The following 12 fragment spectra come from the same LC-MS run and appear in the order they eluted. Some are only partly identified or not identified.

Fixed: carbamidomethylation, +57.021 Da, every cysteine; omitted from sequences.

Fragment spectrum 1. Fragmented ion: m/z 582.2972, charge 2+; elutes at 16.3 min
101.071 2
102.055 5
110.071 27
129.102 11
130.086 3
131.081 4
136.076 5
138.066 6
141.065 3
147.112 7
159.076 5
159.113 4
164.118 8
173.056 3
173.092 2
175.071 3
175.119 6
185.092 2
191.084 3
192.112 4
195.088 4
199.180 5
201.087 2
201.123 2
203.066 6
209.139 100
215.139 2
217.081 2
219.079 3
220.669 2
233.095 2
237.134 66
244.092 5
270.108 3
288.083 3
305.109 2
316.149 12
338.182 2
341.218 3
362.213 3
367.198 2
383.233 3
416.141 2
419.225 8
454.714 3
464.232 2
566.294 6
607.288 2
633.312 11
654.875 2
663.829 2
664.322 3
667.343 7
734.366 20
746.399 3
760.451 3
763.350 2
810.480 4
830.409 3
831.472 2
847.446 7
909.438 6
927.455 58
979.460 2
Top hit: SDLISNGETVK picked at isotope +1 [tentative, 40%]
Annotated peaks: 102.055 is immonium E | 129.102 is y1-H2O | 130.086 is y1-NH3 | 147.112 is y1 | 175.071 is a2 | 203.066 is b2 | 316.149 is b3 | 734.366 is y7 | 847.446 is y8

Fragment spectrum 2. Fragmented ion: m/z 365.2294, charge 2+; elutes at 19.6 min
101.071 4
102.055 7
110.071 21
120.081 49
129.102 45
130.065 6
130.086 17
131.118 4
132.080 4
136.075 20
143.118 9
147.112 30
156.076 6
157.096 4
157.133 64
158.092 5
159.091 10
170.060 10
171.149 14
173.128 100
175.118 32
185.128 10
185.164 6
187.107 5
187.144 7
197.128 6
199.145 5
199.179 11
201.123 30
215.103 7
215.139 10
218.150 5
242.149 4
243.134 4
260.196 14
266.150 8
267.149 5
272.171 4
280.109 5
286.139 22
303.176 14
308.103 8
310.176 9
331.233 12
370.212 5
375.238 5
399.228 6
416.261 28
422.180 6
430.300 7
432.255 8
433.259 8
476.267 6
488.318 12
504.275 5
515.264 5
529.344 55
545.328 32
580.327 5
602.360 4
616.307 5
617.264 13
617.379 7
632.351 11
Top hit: AIDVALK [leaning, 70%]; alternatively ALGLDIK [doubtful, 25%]; alternatively LAGDLIK [doubtful, 5%]
The fragments do not clearly separate these candidates.
Annotated peaks for the first candidate: 129.102 is y1-H2O | 130.086 is y1-NH3 | 147.112 is y1 | 157.133 is a2 | 185.128 is b2 | 260.196 is y2 | 286.139 is internal DVA | 331.233 is y3 | 430.300 is y4 | 545.328 is y5

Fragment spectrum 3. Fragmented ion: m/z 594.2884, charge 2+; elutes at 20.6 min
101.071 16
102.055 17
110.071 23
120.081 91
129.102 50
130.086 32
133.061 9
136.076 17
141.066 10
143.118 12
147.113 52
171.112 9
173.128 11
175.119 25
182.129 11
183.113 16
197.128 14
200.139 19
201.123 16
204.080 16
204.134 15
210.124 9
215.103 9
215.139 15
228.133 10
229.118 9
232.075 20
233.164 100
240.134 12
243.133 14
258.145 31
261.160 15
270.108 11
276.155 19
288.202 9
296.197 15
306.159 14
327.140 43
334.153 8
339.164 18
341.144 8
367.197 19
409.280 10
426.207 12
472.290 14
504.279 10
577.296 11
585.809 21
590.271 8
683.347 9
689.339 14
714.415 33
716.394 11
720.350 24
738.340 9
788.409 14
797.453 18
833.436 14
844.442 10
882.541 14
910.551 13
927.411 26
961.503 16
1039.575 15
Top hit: FIDEGTVVHGN [leaning, 70%]
Annotated peaks: 102.055 is immonium E | 110.071 is immonium H | 120.081 is immonium F | 133.061 is y1 | 233.164 is a2 | 240.134 is internal GTV-H2O | 258.145 is internal GTV | 261.160 is b2 | 327.140 is y3 | 426.207 is y4 | 683.347 is y7 | 927.411 is y9

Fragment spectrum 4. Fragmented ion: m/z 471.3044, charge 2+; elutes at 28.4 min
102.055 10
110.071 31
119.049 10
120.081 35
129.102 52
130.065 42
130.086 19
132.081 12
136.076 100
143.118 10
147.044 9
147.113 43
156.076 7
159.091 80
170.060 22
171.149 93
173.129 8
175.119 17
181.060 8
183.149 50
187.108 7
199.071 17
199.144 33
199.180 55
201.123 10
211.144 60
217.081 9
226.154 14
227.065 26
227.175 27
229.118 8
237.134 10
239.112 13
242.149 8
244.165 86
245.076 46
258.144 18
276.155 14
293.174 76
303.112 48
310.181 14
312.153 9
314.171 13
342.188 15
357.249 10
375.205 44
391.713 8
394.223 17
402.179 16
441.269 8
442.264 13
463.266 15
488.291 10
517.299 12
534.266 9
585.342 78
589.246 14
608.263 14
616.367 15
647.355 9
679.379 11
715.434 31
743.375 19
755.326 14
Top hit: IIVVLEQK [tentative, 40%]; alternatively LLVVVAAEK [doubtful, 35%]
The fragments do not clearly separate these candidates.
Annotated peaks for the first candidate: 102.055 is immonium E | 129.102 is y1-H2O | 130.086 is y1-NH3 | 147.113 is y1 | 199.180 is a2 | 227.175 is b2 | 258.144 is y2-NH3 | 517.299 is y4 | 616.367 is y5 | 715.434 is y6

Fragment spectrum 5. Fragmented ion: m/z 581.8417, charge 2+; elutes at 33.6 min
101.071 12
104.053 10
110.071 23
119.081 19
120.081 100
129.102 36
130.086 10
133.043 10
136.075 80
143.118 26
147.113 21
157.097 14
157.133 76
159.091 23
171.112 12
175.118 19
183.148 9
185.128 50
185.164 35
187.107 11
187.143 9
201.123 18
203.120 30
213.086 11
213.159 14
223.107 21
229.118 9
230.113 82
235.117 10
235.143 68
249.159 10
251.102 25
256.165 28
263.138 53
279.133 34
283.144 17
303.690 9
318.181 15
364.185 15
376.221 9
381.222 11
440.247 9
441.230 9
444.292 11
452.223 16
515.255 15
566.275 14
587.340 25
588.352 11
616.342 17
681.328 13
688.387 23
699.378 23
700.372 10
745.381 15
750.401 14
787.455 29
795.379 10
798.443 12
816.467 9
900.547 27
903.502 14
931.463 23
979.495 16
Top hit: VYIVTPTEIK [confident, 99%]
Elemental formula: C55H91N11O16
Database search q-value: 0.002
Annotated peaks: 129.102 is y1-H2O | 130.086 is y1-NH3 | 136.075 is immonium Y | 147.113 is y1 | 235.143 is a2 | 263.138 is b2 | 376.221 is b3 | 587.340 is y5 | 688.387 is y6 | 787.455 is y7 | 900.547 is y8

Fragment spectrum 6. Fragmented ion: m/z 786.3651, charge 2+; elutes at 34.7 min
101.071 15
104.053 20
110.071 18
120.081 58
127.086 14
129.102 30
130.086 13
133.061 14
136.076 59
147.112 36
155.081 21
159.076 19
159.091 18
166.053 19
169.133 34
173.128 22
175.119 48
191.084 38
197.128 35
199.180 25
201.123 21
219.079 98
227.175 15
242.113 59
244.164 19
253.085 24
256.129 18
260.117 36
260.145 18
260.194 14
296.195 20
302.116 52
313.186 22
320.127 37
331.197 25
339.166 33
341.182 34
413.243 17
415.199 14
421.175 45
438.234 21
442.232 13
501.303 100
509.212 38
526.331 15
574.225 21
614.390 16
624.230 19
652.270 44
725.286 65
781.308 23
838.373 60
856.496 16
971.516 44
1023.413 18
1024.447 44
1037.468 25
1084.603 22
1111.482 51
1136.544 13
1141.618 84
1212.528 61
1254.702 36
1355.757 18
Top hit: TGTVTSWITDSSCR picked at isotope +1 [confident, 99%]
Elemental formula: C64H103N19O25S
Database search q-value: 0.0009
Protein: Indole-3-acetic acid-amido synthetase GH3.17 (GH3.17, Q9FZ87)
Annotated peaks: 159.076 is b2 | 159.091 is immonium W | 175.119 is y1 | 242.113 is b3-H2O | 341.182 is b4-H2O | 442.232 is b5-H2O | 509.212 is y4 | 725.286 is y6 | 838.373 is y7 | 1024.447 is y8 | 1111.482 is y9 | 1212.528 is y10

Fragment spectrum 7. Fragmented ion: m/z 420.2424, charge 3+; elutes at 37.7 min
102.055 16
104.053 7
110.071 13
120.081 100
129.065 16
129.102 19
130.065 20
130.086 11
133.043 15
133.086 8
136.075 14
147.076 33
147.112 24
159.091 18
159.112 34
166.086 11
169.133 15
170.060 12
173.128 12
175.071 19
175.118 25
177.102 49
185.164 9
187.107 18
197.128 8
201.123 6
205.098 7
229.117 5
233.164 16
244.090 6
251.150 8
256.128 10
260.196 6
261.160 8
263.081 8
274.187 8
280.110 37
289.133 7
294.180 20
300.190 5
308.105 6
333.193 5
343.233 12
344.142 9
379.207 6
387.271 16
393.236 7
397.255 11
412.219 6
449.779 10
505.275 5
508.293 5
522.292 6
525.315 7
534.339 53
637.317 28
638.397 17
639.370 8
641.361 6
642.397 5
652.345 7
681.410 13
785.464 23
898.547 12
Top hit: SSSVLFLQHLK [confident, 99%]
Elemental formula: C58H95N15O16
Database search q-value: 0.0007
Annotated peaks: 110.071 is immonium H | 120.081 is immonium F | 129.102 is y1-H2O | 130.086 is y1-NH3 | 147.076 is a2 | 147.112 is y1 | 175.071 is b2 | 244.090 is b3-H2O | 260.196 is y2 | 300.190 is internal SVL | 379.207 is internal LQH | 393.236 is y6++ | 397.255 is y3 | 449.779 is y7++ | 525.315 is y4 | 638.397 is y5 | 785.464 is y6 | 898.547 is y7

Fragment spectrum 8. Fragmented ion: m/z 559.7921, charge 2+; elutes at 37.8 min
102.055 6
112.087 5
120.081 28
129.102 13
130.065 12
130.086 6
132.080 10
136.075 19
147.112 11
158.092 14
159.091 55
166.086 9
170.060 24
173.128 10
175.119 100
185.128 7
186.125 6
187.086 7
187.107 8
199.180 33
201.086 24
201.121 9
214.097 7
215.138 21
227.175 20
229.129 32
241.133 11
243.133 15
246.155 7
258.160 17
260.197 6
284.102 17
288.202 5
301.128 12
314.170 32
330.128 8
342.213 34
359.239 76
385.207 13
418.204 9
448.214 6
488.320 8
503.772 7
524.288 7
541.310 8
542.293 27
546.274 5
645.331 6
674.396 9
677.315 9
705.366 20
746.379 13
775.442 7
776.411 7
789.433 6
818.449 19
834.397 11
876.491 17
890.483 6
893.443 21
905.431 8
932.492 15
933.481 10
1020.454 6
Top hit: WNITRPQGF [fairly confident, 90%]
Elemental formula: C52H75N15O13
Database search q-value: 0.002
Annotated peaks: 112.087 is immonium R-NH3 | 120.081 is immonium F | 159.091 is immonium W | 166.086 is y1 | 284.102 is b2-NH3 | 301.128 is b2 | 448.214 is y4 | 705.366 is y6 | 818.449 is y7 | 932.492 is y8

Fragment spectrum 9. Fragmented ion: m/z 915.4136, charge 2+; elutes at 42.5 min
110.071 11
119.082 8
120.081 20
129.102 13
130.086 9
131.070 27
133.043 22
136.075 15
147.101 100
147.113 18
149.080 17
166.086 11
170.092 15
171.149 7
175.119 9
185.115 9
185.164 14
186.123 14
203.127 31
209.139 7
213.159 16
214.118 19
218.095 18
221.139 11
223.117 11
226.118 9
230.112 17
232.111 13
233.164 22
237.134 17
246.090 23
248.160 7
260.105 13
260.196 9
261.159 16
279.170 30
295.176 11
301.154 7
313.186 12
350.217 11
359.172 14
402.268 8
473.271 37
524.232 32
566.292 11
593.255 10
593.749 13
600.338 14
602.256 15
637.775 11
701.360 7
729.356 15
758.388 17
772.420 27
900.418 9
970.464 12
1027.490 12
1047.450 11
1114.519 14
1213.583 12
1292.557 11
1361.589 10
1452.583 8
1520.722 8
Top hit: HVLSEYGNM(+15.99)SSACVLF [confident, 99%]
Elemental formula: C79H120N20O26S2
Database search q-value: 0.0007
Annotated peaks: 110.071 is immonium H | 120.081 is immonium F | 133.043 is immonium C(cam) | 136.075 is immonium Y | 166.086 is y1 | 209.139 is a2 | 237.134 is b2 | 261.159 is y2-H2O | 279.170 is y2 | 350.217 is b3 | 524.232 is b9++ | 566.292 is b5 | 602.256 is b11-H2O++ | 637.775 is b12-H2O++ | 701.360 is a6 | 729.356 is b6 | 900.418 is b8 | 1047.450 is b9 | 1292.557 is b12 | 1452.583 is b13

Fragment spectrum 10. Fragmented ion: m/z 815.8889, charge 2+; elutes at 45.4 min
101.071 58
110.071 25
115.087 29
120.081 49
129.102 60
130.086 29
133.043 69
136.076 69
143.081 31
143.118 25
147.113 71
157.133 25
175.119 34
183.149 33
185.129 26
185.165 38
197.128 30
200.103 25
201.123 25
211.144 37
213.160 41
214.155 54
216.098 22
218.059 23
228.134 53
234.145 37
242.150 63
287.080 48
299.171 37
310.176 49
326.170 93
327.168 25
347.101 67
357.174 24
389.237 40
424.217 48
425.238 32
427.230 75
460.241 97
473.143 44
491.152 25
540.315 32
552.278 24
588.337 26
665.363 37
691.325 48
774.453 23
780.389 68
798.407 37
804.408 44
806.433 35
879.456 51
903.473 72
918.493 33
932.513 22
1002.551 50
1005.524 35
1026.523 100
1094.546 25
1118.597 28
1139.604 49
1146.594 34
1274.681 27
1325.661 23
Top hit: GSCGEIFVDLQNYK picked at isotope +1 [confident, 99%]
Elemental formula: C71H108N18O24S
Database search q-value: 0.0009
Annotated peaks: 101.071 is immonium Q | 120.081 is immonium F | 129.102 is y1-H2O | 130.086 is y1-NH3 | 133.043 is immonium C(cam) | 136.076 is immonium Y | 147.113 is y1 | 287.080 is b3-H2O | 310.176 is y2 | 347.101 is internal CGE | 357.174 is internal DLQ | 424.217 is y3 | 473.143 is b5-H2O | 491.152 is b5 | 552.278 is y4 | 665.363 is y5 | 780.389 is y6 | 879.456 is y7 | 1026.523 is y8 | 1139.604 is y9 | 1325.661 is y11

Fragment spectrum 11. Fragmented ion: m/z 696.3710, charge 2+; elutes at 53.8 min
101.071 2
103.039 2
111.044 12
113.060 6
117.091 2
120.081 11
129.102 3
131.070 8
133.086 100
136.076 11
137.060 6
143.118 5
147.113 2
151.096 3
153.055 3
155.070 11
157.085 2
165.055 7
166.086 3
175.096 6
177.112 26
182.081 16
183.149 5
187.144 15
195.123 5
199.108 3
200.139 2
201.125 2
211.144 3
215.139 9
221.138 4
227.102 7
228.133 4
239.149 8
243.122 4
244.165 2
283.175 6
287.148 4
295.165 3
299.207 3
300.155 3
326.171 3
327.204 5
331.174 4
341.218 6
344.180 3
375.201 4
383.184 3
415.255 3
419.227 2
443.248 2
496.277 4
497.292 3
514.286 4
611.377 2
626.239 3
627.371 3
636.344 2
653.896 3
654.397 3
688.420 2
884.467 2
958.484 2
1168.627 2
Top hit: TILDAIEQVGGIY [fairly confident, 95%]
Elemental formula: C63H102N14O21
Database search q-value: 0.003
Annotated peaks: 101.071 is immonium Q | 136.076 is immonium Y | 182.081 is y1 | 187.144 is a2 | 215.139 is b2 | 295.165 is y2 | 415.255 is a4 | 443.248 is b4 | 496.277 is b5-H2O | 514.286 is b5 | 627.371 is b6 | 884.467 is b8

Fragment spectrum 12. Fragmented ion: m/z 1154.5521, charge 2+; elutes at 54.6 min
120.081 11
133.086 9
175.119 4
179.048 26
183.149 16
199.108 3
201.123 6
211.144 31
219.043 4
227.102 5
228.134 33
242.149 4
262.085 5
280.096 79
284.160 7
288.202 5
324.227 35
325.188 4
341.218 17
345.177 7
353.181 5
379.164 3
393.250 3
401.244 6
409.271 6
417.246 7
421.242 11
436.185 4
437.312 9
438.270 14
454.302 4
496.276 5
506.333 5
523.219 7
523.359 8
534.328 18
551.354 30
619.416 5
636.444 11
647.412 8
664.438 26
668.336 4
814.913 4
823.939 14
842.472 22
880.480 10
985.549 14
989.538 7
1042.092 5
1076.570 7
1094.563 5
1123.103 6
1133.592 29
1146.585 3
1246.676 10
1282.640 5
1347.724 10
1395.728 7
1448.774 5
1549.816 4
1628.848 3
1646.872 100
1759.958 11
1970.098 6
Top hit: LSTPSFGDLNHLISATMSGVTC [fairly confident, 90%]
Elemental formula: C98H158N26O34S2
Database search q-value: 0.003
Annotated peaks: 120.081 is immonium F | 179.048 is y1 | 201.123 is b2 | 262.085 is y2-H2O | 280.096 is y2 | 284.160 is b3-H2O | 345.177 is internal SGVT | 379.164 is y3 | 436.185 is y4 | 523.219 is y5 | 1282.640 is b12 | 1395.728 is b13

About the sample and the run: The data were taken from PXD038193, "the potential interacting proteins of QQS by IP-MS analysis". The biological source of the sample is Arabidopsis thaliana. Sample details: material: anthers; time: flower stage 12-15; genotype: QQS overexpression (35S:QQS-Flag); extract: anti-FLAG immunoprecipitation. Proteins were cut into peptides with trypsin. Fragmentation was carried out by HCD, with LTQ as the instrument.